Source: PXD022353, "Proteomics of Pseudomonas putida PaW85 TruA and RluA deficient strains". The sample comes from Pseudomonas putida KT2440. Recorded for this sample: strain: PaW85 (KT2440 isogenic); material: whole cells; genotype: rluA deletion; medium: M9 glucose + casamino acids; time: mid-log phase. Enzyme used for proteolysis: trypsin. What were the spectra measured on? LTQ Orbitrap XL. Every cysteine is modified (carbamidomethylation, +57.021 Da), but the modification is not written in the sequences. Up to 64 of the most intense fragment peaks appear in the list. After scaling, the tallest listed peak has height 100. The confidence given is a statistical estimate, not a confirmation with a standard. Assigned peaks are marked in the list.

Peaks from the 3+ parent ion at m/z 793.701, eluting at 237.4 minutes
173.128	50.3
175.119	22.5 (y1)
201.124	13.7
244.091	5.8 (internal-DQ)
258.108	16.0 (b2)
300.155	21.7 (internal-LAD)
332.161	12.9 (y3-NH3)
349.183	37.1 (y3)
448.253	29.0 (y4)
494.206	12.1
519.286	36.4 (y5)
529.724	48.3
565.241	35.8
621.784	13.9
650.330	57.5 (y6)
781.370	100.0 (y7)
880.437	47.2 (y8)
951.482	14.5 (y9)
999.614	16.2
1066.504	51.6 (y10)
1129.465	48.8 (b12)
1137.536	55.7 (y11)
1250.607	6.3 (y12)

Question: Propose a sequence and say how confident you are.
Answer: EQGTAEGADQAALADAVMMAVSSR
Confidence: 99%
Close rivals: none